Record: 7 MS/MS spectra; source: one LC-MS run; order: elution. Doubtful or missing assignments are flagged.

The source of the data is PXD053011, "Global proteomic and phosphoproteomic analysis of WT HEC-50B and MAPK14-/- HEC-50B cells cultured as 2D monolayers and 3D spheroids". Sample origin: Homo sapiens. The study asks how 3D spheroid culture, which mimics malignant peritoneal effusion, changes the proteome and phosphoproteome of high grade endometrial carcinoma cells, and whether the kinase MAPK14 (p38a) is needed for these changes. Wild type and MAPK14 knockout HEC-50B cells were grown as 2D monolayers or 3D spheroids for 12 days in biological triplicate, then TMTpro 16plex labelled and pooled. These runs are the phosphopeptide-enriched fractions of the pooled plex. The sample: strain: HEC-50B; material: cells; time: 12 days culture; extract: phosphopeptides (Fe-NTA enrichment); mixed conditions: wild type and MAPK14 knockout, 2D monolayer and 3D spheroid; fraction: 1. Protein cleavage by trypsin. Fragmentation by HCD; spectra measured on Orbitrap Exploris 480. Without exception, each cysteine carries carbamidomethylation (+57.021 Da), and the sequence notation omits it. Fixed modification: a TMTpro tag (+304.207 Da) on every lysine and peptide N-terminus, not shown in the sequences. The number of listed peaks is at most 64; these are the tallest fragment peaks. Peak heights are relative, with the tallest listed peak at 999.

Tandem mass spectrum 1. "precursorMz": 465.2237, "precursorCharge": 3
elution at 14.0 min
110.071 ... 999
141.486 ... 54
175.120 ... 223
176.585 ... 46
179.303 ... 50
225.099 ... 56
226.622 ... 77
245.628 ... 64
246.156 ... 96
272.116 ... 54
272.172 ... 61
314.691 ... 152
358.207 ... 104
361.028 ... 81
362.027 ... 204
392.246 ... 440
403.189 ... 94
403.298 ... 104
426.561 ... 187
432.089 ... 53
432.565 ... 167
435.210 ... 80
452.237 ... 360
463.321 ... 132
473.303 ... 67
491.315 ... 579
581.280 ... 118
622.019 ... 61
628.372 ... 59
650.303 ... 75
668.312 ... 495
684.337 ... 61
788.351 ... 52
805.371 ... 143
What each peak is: 175.120: y1 +R, 246.156: y2 +A, 392.246: b1 +S, 491.315: b2 +V, 628.372: b3 +H, 314.691: b3 2+, 358.207: b4 2+ +S, 452.237: y4-H3PO4, 226.622: y4-H3PO4 2+, 581.280: y5-H3PO4, 668.312: y6-H3PO4, 805.371: y7-H3PO4, 403.189: y7-H3PO4 2+, 473.303: b2-H2O, 463.321: a2, 432.565: precursor-H3PO4 3+, 225.099: int. HS, 110.071: imm H
Candidate: SVHSEHS(ph)AR [0.99]

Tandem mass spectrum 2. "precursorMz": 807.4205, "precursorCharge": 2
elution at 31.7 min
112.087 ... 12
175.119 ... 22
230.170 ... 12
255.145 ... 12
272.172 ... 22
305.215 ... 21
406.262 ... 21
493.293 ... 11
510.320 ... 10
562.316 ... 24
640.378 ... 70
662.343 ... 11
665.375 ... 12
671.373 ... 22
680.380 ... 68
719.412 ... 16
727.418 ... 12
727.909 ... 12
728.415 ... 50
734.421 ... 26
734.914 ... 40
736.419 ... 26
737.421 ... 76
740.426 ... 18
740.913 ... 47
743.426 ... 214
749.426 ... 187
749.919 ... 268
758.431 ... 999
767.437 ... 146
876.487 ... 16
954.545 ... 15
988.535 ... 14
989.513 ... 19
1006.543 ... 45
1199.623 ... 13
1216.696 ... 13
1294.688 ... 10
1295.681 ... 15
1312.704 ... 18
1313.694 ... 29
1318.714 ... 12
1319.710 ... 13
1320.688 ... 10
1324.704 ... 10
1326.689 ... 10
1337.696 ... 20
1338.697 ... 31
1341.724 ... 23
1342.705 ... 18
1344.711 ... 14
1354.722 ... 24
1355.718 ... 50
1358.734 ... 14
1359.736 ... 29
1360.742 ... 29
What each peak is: 175.119: y1 +R, 272.172: y2 +P, 640.378: y6, 954.545: y9 +ASR, 406.262: b1 +T, 493.293: b2 +S, 255.145: y2-NH3, 562.316: b3-H3PO4, 876.487: b6-H3PO4, 671.373: b11-H3PO4 2+, 758.431: precursor-H3PO4 2+, 112.087: imm R-NH3, 305.215: whole tag
Candidate: TSS(ph)ASRPASLPR [0.85]; or TSSAS(ph)RPASLPR [0.10]
Too few site-determining ions to place the modification firmly.

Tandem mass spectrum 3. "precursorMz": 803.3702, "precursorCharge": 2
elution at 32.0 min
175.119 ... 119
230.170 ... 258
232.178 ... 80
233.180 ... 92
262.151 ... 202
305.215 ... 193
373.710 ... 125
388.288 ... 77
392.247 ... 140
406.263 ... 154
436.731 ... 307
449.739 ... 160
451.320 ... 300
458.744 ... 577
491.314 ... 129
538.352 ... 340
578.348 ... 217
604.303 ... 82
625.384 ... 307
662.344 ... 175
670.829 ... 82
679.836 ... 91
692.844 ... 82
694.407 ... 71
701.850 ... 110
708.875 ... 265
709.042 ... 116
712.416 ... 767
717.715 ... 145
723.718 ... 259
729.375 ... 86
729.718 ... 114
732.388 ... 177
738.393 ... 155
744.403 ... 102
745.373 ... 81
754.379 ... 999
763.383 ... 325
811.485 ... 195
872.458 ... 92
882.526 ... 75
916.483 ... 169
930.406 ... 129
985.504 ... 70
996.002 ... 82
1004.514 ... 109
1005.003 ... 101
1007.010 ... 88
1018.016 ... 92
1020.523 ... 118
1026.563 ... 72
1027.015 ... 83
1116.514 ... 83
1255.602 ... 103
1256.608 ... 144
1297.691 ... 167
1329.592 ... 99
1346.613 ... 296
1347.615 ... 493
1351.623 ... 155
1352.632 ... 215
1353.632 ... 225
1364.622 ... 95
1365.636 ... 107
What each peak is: 175.119: y1 +R, 262.151: y2 +S, 604.303: y5 +NVE, 392.247: b1 +S, 491.314: b2 +V, 578.348: b3 +S, 930.406: y8-H3PO4, 1116.514: y10-H3PO4, 754.379: precursor-H3PO4 2+, 305.215: whole tag
Candidate: SVSPCS(ph)NVESR [0.99]

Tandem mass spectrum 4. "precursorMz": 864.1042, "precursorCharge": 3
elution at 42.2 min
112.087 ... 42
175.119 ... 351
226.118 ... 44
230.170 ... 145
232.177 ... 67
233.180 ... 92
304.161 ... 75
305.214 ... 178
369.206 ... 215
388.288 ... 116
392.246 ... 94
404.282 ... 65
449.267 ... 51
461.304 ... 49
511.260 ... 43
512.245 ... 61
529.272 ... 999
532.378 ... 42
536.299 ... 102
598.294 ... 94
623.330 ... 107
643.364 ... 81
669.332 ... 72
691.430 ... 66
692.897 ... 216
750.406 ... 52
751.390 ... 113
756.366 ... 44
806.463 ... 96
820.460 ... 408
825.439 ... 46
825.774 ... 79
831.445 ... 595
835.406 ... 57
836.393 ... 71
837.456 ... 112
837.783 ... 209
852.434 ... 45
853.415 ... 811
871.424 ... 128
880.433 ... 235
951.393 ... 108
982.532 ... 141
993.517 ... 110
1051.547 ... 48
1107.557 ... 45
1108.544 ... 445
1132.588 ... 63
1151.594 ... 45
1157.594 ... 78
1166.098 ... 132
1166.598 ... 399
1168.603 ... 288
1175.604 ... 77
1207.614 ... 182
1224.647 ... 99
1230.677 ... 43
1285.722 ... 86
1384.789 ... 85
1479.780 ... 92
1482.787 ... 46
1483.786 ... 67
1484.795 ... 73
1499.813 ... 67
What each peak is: 175.119: y1 +R, 304.161: y2 +E, 529.272: y4 +PQ, 951.393: y8, 392.246: b1 +S, 449.267: b2 +G, 536.299: b3 +S, 623.330: b4 +S, 751.390: b5 +Q, 880.433: b6 +E, 993.517: b7 +L, 1108.544: b8 +D, 1207.614: b9 +V, 820.460: b10 2+ +K, 511.260: y4-H2O, 512.245: y4-NH3, 598.294: y5-H3PO4, 669.332: y6-H3PO4, 756.366: y7-H3PO4, 853.415: y8-H3PO4, 1285.722: y9-H3PO4, 643.364: y9-H3PO4 2+, 1384.789: y10-H3PO4, 692.897: y10-H3PO4 2+, 1499.813: y11-H3PO4, 750.406: y11-H3PO4 2+, 982.532: b14-H3PO4 2+, 852.434: a6, 831.445: precursor-H3PO4 3+, 226.118: int. PQ, 532.378: int. VK, 112.087: imm R-NH3, 305.214: whole tag
Candidate: SGSSQELDVKPSAS(ph)PQER [0.99]

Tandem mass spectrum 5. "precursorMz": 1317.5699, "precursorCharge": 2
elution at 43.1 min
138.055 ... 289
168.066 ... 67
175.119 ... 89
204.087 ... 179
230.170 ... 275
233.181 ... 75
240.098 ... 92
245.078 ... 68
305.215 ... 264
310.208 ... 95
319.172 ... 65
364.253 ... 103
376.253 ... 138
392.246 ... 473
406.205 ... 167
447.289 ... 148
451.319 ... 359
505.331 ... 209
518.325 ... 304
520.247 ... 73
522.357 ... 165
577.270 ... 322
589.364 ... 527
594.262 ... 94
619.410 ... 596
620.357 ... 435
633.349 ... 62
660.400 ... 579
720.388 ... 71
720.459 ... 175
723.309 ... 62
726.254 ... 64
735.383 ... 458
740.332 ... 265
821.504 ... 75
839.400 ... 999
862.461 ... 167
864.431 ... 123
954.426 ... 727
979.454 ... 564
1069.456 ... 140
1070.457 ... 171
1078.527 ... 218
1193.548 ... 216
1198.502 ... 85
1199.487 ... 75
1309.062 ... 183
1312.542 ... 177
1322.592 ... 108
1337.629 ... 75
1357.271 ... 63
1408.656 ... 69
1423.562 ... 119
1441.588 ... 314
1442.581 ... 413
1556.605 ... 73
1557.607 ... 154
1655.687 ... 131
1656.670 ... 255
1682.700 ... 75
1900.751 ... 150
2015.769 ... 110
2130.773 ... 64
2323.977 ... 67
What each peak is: 175.119: y1 +R, 319.172: y3 +SG, 406.205: y4 +S, 520.247: y5 +N, 577.270: y6 +G, 740.332: y7 +Y, 839.400: y8 +V, 954.426: y9 +D, 1069.456: y10 +D, 1198.502: y11 +E, 1312.542: y12 +N, 1441.588: y13 +E, 1556.605: y14 +D, 1655.687: y15 +V, 392.246: b1 +S, 505.331: b2 +I, 620.357: b3 +D, 735.383: b4 +D, 864.431: b5 +E, 979.454: b6 +D, 1078.527: b7 +V, 1193.548: b8 +D, 1322.592: b9 +E, 723.309: y7-NH3, 1423.562: y13-H2O, 364.253: a1, 1309.062: precursor-NH3 2+, 245.078: int. DE, 305.215: whole tag, 1070.457: y10 isotope, 1442.581: y13 isotope
Candidate: SIDDEDVDENEDDVYGNSSGR [0.99]

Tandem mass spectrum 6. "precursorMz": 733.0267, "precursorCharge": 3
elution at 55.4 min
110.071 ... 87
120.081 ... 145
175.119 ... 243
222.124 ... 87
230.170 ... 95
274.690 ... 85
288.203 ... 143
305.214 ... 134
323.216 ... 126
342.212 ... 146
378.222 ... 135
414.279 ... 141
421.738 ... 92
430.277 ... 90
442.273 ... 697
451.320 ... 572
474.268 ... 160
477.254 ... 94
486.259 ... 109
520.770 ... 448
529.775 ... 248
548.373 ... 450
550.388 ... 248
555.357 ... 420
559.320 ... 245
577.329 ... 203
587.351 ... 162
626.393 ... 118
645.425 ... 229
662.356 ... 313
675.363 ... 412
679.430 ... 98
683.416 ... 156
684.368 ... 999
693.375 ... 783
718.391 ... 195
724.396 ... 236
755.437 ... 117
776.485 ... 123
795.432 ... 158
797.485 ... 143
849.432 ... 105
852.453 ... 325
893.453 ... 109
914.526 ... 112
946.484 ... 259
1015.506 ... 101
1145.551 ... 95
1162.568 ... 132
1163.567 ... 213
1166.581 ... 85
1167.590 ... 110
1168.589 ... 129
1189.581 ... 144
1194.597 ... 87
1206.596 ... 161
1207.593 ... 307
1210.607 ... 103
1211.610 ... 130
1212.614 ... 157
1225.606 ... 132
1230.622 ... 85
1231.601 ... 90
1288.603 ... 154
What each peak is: 175.119: y1 +R, 288.203: y2 +L, 474.268: y4 +GE, 587.351: y5 +I, 718.391: y6 +M, 849.432: y7 +M, 946.484: y8 +P, 442.273: b1 +H, 555.357: b2 +L, 683.416: b3 +Q, 342.212: b3 2+, 1015.506: y9-H3PO4, 1288.603: y12-H3PO4, 414.279: a1, 110.071: imm H, 305.214: whole tag
Candidate: HLQQGSES(ph)PMMIGELR [0.60]; or HLQQGS(ph)ESPMMIGELR [0.25]
Too few site-determining ions to place the modification firmly.

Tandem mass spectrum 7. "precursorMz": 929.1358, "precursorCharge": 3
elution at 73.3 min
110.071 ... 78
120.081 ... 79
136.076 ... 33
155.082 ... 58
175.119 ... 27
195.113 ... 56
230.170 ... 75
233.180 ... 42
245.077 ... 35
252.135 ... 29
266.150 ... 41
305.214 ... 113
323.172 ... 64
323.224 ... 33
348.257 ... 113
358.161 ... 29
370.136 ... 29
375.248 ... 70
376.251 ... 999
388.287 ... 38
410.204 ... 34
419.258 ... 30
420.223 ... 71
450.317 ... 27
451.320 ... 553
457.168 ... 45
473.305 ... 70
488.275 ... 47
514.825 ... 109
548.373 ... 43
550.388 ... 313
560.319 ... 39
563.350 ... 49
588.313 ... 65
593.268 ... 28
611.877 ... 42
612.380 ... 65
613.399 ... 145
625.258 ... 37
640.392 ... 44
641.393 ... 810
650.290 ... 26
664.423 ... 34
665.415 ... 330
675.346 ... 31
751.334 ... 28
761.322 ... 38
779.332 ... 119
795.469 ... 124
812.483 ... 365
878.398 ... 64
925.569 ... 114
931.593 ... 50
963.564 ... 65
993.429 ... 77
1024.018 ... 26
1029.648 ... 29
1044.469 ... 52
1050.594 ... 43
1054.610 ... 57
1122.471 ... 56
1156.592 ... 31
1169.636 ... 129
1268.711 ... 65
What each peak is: 451.320: y1 +K, 550.388: y2 +V, 665.415: y3 +D, 812.483: y4 +F, 925.569: y5 +L, 1054.610: y6 +E, 1169.636: y7 +D, 1268.711: y8 +V, 376.251: b1 +A, 473.305: b2 +P, 641.393: b4 +PA, 795.469: b6 +PG, 963.564: b8 +PA, 1050.594: b9 +S, 1024.018: y18-H3PO4 2+, 1156.592: y21-H3PO4 2+, 348.257: a1, 613.399: a4, 155.082: int. PG, 195.113: int. PP, 245.077: int. DE, 252.135: int. PGP, 266.150: int. PPA, 323.172: int. PAPG, 358.161: int. DEL, 410.204: int. PGPAS, 420.223: int. PPAPG, 120.081: imm F, 305.214: whole tag
Candidate: APPAPGPASGGS(ph)GEVDELFDVK [0.90]; or APPAPGPAS(ph)GGSGEVDELFDVK [0.10]
Too few site-determining ions to place the modification firmly.